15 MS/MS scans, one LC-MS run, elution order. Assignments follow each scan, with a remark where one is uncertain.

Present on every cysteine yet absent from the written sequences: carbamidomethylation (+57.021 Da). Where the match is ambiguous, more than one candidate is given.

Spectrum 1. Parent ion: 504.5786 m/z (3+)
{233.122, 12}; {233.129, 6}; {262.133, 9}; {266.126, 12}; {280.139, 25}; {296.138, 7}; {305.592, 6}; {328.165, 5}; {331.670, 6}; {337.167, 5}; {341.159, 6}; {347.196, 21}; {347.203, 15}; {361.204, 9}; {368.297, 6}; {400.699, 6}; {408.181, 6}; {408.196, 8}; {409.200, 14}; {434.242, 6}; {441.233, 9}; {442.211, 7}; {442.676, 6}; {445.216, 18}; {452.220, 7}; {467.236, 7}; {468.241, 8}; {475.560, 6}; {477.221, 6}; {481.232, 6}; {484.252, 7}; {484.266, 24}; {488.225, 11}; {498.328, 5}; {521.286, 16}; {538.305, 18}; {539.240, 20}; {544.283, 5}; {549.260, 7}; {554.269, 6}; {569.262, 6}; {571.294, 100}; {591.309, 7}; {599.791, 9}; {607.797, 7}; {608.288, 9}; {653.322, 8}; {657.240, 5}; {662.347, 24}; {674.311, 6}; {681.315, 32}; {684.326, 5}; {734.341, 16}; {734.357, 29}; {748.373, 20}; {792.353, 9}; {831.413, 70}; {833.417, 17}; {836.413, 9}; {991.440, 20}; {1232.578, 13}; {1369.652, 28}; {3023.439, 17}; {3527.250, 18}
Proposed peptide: AAHQICPYSHATR
Match confidence: confident
Theoretical neutral mass: 1510.7099 Da
Cleavages seen: 9 of 12
Order taken from the database: A11-R13
Fragment assignments: 262.133 = b3-H2O; 266.126 = int. HQ; 280.139 = b3; 341.159 = b6++; 347.203 = y3; 408.196 = b4; 467.236 = y4-NH3; 484.266 = y4; 521.286 = b5; 539.240 = int. HQIC; 554.269 = y5-NH3; 571.294 = y5; 607.797 = y10-H2O++; 608.288 = y10-NH3++; 653.322 = a6; 681.315 = b6; 734.357 = y6; 831.413 = y7; 991.440 = y8; 1232.578 = y10; 1369.652 = y11

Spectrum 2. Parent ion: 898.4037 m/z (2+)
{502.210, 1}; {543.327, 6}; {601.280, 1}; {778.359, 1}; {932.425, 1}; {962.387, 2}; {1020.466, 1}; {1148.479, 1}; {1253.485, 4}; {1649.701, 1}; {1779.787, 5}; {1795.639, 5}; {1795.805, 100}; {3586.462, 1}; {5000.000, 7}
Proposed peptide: KYNQNESCNDPTGLR
Match confidence: possible
Fragment assignments: 543.327 = y5; 932.425 = y8; 1148.479 = y10; 1253.485 = b10; 1649.701 = y14-H2O; 1795.805 = prec

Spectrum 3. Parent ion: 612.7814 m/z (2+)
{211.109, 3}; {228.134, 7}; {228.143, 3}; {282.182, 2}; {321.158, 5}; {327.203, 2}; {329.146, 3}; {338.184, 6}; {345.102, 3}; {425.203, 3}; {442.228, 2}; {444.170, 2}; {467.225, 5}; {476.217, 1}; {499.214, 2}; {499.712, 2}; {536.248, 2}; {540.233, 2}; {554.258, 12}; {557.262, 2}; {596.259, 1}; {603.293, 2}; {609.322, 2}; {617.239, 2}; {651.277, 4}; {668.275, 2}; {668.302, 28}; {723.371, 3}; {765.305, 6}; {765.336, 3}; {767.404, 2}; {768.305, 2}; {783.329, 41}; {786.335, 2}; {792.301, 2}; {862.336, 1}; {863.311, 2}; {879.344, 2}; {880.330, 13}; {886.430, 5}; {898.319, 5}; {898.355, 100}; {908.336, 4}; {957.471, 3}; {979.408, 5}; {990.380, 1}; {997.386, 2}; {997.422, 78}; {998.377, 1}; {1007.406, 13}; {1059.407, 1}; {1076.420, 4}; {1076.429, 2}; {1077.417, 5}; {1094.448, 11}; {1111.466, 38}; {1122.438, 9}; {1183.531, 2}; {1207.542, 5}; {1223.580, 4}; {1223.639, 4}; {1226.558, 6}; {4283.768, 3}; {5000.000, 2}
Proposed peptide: INVDDNSEYR
Match confidence: confident
Theoretical neutral mass: 1223.5418 Da
Cleavages seen: 8 of 9
Order taken from the database: Y9-R10
Fragment assignments: 211.109 = b2-NH3; 228.134 = b2; 321.158 = y2-NH3; 327.203 = b3; 329.146 = int. NVD; 338.184 = y2; 345.102 = int. DDN; 425.203 = b4-NH3; 442.228 = b4; 444.170 = int. NVDD; 467.225 = y3; 499.214 = y8++; 499.712 = y8++ iso1; 536.248 = y4-H2O; 540.233 = b5-NH3; 554.258 = y4; 557.262 = b5; 651.277 = y5-NH3; 668.302 = y5; 783.329 = y6; 898.355 = y7; 979.408 = y8-H2O; 997.422 = y8; 1094.448 = y9-NH3; 1111.466 = y9

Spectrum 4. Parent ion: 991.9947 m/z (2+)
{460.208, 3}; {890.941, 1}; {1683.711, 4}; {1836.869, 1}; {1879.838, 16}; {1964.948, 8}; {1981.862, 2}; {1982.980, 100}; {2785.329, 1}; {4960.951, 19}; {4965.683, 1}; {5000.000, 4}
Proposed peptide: TTEQLQGEEDKVNHLNK
Match confidence: possible
Fragment assignments: 460.208 = b4; 890.941 = y15++; 1836.869 = b16; 1982.980 = prec

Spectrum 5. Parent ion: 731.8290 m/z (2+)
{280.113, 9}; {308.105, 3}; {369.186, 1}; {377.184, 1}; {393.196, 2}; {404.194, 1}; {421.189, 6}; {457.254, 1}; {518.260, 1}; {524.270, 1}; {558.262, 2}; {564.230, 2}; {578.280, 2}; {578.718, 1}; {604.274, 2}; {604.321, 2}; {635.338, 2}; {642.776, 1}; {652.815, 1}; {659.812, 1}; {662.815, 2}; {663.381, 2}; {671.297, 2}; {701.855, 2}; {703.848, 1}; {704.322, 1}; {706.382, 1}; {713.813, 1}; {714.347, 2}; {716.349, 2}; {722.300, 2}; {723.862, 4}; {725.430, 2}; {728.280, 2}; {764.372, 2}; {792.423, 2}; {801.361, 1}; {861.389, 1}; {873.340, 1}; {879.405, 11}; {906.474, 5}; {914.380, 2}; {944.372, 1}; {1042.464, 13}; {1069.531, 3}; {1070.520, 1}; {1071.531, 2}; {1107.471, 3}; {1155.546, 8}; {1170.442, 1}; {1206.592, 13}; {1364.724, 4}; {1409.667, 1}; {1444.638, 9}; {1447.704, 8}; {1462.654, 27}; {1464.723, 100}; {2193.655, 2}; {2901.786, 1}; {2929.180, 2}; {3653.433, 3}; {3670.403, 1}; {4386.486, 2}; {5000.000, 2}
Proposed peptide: CFLYDESDGTKK
Match confidence: probable
Theoretical neutral mass: 1461.6446 Da
Cleavages seen: 5 of 11
Order taken from the database: C1-F2, S7-K12
Fragment assignments: 280.113 = a2; 308.105 = b2; 393.196 = a3; 421.189 = b3; 578.280 = y10++; 635.338 = y6; 764.372 = y7; 861.389 = y8-H2O; 879.405 = y8; 1042.464 = y9; 1155.546 = y10; 1170.442 = b10-H2O; 1462.654 = prec

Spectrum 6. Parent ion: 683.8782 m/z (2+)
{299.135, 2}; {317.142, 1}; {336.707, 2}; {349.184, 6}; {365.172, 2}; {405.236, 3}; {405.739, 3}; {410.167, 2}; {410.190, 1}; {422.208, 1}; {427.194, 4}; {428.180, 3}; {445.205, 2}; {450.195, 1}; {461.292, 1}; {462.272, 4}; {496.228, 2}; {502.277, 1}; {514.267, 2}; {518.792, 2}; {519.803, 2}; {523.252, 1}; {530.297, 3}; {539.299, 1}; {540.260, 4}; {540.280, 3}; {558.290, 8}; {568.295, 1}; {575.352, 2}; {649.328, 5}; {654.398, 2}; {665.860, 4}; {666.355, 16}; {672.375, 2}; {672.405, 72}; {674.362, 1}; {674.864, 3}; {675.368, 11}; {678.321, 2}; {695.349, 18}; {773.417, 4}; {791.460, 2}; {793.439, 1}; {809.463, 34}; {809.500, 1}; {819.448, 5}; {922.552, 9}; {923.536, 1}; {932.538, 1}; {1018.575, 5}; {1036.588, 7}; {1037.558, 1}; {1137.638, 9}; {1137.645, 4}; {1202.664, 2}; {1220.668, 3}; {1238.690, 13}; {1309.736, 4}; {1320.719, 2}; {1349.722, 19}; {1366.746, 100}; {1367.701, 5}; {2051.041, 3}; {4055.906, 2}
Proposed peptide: GATTNIHPLLSSR
Match confidence: confident
Theoretical neutral mass: 1365.7365 Da
Cleavages seen: 10 of 12
Order taken from the database: S11-R13
Fragment assignments: 336.707 = y6++; 349.184 = y3; 405.236 = y7++; 405.739 = y7++ iso1; 427.194 = b5-H2O; 428.180 = b5-NH3; 445.205 = b5; 461.292 = int. IHPL; 462.272 = y4; 530.297 = a6; 540.280 = b6-H2O; 558.290 = b6; 575.352 = y5; 654.398 = y6-H2O; 672.405 = y6; 674.864 = prec-H2O++; 675.368 = prec-NH3++; 678.321 = b7-NH3; 695.349 = b7; 791.460 = y7-H2O; 809.463 = y7; 922.552 = y8; 1018.575 = b10; 1036.588 = y9; 1137.638 = y10; 1220.668 = y11-H2O; 1238.690 = y11; 1309.736 = y12; 1366.746 = prec

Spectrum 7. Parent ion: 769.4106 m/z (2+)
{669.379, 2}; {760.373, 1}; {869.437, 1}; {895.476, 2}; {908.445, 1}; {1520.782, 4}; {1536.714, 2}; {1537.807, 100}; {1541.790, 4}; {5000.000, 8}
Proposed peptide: CGAVVRPEPLFHR
Match confidence: possible
Fragment assignments: 669.379 = y5; 869.437 = b8; 895.476 = y7; 1537.807 = prec

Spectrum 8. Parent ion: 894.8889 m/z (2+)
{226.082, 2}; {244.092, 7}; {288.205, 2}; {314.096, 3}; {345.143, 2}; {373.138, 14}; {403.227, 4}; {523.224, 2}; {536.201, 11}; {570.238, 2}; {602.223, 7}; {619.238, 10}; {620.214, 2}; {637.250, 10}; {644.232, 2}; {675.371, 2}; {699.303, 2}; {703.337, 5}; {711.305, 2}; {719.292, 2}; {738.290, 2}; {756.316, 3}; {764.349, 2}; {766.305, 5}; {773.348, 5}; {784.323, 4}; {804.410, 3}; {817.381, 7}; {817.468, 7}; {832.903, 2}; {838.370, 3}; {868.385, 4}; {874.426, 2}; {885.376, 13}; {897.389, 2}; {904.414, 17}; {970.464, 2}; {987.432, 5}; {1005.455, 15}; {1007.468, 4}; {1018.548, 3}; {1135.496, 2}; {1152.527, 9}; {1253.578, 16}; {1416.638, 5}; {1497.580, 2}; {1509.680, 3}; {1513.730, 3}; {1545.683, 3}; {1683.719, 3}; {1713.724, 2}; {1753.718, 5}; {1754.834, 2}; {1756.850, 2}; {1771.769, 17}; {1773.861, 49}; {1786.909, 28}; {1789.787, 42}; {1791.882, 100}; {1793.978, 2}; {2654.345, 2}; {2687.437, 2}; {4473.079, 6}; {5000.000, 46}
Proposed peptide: NEEYTFTSNNADDIR
Match confidence: confident
Theoretical neutral mass: 1787.7598 Da
Cleavages seen: 10 of 14
Order taken from the database: N1-E2, N10-D12, I14-R15
Fragment assignments: 226.082 = b2-H2O; 244.092 = b2; 288.205 = y2; 345.143 = a3; 373.138 = b3; 403.227 = y3; 536.201 = b4; 619.238 = b5-H2O; 620.214 = b5-NH3; 637.250 = b5; 703.337 = y6; 756.316 = a6; 764.349 = y13-H2O++; 766.305 = b6-H2O; 773.348 = y13++; 784.323 = b6; 817.381 = y7; 885.376 = b7; 904.414 = y8; 987.432 = y9-H2O; 1005.455 = y9; 1135.496 = y10-NH3; 1152.527 = y10; 1253.578 = y11; 1416.638 = y12; 1545.683 = y13

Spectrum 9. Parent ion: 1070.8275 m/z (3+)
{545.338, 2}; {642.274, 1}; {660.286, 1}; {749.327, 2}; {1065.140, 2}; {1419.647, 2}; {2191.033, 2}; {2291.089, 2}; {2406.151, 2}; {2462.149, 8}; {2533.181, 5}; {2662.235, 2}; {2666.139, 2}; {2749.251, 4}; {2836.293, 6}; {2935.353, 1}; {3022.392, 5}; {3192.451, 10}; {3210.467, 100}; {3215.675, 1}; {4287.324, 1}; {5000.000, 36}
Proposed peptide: STSVSSEAGNTTAEDEQTIRDDYAHPTSLK
Match confidence: probable
Theoretical neutral mass: 3209.4596 Da
Cleavages seen: 9 of 29
Order taken from the database: S1-T2, G9-N10, T11-H25, P26-K30
Fragment assignments: 545.338 = y5; 660.286 = b7-H2O; 749.327 = b8; 1065.140 = prec-NH3+++; 2291.089 = y20; 2462.149 = y22; 2533.181 = y23; 2662.235 = y24; 2666.139 = b25; 2749.251 = y25; 2836.293 = y26; 2935.353 = y27; 3022.392 = y28; 3210.467 = prec

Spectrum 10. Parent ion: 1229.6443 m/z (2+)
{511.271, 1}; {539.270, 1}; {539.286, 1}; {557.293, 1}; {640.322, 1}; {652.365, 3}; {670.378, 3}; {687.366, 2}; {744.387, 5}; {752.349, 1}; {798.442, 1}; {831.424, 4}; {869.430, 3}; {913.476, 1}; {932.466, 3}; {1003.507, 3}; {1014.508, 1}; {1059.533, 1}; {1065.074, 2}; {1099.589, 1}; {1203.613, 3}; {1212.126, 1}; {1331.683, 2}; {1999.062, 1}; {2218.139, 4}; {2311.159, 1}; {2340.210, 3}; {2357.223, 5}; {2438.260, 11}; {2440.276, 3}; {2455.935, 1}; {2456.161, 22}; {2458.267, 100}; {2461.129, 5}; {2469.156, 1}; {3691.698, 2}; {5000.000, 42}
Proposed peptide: LQVESIGADTIQSIATSGPDTQVK
Match confidence: probable
Theoretical neutral mass: 2457.2599 Da
Cleavages seen: 13 of 23
Order taken from the database: L1-V3, E4-S5, G7-A8, S13-I14, P19-K24
Fragment assignments: 539.286 = b5-H2O; 557.293 = b5; 652.365 = b6-H2O; 670.378 = b6; 687.366 = y6; 744.387 = y7; 798.442 = b8; 831.424 = y8; 913.476 = b9; 932.466 = y9; 1003.507 = y10; 1014.508 = b10; 1059.533 = y21++; 1203.613 = y12; 1331.683 = y13; 2458.267 = prec

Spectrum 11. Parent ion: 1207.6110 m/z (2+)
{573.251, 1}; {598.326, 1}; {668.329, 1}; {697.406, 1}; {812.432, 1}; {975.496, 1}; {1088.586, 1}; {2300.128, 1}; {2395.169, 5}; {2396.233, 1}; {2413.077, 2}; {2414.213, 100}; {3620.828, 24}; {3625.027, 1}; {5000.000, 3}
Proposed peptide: LDDQTLEQQNLLYELSHINK
Match confidence: possible
Fragment assignments: 573.251 = b5; 598.326 = y5; 668.329 = b6-H2O; 2414.213 = prec

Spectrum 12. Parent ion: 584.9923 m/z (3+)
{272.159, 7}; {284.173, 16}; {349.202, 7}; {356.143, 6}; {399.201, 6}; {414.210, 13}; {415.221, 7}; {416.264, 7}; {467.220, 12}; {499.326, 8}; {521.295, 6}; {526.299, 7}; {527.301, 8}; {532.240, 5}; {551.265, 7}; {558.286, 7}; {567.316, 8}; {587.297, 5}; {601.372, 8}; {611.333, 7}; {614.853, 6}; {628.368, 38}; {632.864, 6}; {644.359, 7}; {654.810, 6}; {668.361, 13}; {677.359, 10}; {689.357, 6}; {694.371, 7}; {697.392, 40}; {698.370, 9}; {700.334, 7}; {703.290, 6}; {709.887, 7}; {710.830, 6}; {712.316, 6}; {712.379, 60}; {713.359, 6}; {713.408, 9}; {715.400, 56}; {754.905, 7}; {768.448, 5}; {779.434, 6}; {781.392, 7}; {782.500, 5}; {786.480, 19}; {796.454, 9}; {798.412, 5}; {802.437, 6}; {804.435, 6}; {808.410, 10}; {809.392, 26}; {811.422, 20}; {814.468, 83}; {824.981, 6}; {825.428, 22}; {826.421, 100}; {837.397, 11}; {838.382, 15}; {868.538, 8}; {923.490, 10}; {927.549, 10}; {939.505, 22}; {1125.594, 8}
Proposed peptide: KTGIVESVINWLEHK
Match confidence: confident
Theoretical neutral mass: 1751.9570 Da
Cleavages seen: 9 of 14
Order taken from the database: K1-I4, L12-E13, H14-K15
Fragment assignments: 272.159 = int. TGI; 284.173 = y2; 349.202 = b7-H2O++; 415.221 = int. VESV; 499.326 = b5; 526.299 = y4; 527.301 = int. INWL; 628.368 = b6; 668.361 = y11-H2O++; 677.359 = y11++; 694.371 = y5-H2O; 697.392 = b7-H2O; 698.370 = b7-NH3; 712.379 = y5; 715.400 = b7; 796.454 = b8-H2O; 808.410 = y6-H2O; 809.392 = y6-NH3; 814.468 = b8; 826.421 = y6; 927.549 = b9; 939.505 = y7

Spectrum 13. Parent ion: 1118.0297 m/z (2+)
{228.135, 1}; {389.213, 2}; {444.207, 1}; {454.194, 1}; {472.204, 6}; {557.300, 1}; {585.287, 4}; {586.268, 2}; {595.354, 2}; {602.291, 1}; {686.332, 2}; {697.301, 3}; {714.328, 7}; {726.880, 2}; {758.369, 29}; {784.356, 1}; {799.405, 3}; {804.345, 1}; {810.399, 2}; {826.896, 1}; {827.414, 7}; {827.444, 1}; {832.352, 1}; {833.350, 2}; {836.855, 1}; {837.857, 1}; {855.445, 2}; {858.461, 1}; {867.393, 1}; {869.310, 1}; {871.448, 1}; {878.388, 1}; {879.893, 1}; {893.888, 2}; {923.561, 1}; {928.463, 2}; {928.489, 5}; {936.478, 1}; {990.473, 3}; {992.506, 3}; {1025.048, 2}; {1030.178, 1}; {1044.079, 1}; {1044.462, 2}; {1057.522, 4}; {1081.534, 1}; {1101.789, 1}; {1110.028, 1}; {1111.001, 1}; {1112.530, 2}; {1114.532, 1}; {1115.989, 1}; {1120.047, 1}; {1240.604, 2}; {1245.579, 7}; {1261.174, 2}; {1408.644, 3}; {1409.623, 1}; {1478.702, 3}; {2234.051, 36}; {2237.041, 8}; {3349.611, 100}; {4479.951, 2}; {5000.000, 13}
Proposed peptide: DNIEIEIYGMEGIPEEDLR
Match confidence: confident
Theoretical neutral mass: 2234.0413 Da
Cleavages seen: 9 of 18
Order taken from the database: D1-E4, G9-M10, P14-R19
Fragment assignments: 444.207 = a4; 454.194 = b4-H2O; 472.204 = b4; 585.287 = b5; 586.268 = y10-NH3++; 686.332 = a6; 697.301 = b6-NH3; 714.328 = b6; 758.369 = y6; 810.399 = b7-NH3; 827.414 = b7; 871.448 = y7; 928.463 = y8; 990.473 = b8; 1057.522 = y9; 1245.579 = y11; 1408.644 = y12

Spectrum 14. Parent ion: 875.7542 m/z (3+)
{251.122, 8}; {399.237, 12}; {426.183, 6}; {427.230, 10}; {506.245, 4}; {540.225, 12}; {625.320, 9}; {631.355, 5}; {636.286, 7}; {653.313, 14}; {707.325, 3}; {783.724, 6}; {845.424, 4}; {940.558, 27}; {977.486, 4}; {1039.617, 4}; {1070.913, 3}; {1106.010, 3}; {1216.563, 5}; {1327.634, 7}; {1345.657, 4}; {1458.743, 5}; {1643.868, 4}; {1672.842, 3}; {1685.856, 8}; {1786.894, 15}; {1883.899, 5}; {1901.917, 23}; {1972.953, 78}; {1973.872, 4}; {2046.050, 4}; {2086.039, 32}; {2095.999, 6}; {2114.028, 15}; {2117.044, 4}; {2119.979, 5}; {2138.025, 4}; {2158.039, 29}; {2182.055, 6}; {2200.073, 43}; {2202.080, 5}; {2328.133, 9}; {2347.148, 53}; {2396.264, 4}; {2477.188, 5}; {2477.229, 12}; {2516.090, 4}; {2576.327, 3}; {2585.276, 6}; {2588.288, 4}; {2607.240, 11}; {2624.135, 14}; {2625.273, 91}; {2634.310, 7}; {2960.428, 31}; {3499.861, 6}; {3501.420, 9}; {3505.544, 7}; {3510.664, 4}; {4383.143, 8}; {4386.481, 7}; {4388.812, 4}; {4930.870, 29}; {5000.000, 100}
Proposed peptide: FMFNIADGGFTELHSLWLNEQR
Match confidence: probable
Theoretical neutral mass: 2624.2482 Da
Cleavages seen: 8 of 21
Order taken from the database: F1-M2, F10-L16, W17-R22
Fragment assignments: 251.122 = a2; 426.183 = b3; 506.245 = int. MFNI; 540.225 = b4; 625.320 = a5; 636.286 = b5-NH3; 653.313 = b5; 707.325 = b6-NH3; 845.424 = y6; 1672.842 = y13; 1786.894 = y15; 1883.899 = y16-H2O; 1901.917 = y16; 1972.953 = y17; 2086.039 = y18; 2182.055 = y19-H2O; 2200.073 = y19; 2347.148 = y20; 2625.273 = prec
Another precursor seems to contribute: TSIQEQEELSSLLQVPIVAGTINR (3+), giving 631.355 = y6; 940.558 = y9; 1345.657 = b12; 1685.856 = b15

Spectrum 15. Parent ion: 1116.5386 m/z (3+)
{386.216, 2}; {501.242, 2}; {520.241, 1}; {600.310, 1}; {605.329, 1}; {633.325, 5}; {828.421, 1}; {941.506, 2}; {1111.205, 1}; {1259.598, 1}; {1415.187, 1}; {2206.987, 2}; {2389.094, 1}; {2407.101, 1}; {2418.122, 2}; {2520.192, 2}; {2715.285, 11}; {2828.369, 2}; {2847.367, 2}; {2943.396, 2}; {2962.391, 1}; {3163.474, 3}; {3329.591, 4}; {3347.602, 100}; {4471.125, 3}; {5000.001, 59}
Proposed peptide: ALGYDLPTVDDNQRDEQFESILDIVDPNR
Match confidence: probable
Theoretical neutral mass: 3346.5953 Da
Cleavages seen: 11 of 28
Order taken from the database: A1-L2, G3-Y4, P7-V9, D10-E19, S20-I21, D23-I24, P27-R29
Fragment assignments: 386.216 = y3; 501.242 = y4; 520.241 = b5; 600.310 = y5; 605.329 = a6; 633.325 = b6; 828.421 = y7; 941.506 = y8; 1415.187 = b25-H2O++; 2206.987 = b19; 2389.094 = b21-H2O; 2407.101 = b21; 2418.122 = y20; 2520.192 = b22; 2715.285 = y23; 2828.369 = y24; 2847.367 = b25; 2943.396 = y25; 2962.391 = b26; 3163.474 = y27; 3347.602 = prec

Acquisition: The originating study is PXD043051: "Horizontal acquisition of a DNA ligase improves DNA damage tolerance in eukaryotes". Source species: Adineta vaga. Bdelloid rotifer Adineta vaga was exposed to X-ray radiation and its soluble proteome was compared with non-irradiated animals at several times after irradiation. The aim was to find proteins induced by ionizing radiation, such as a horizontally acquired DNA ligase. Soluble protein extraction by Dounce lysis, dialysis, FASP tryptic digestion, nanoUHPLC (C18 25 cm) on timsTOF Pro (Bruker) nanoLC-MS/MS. Sample conditions: material: whole animal soluble protein extract. Digestion of the proteins employed trypsin. Source instrument: timsTOF Pro.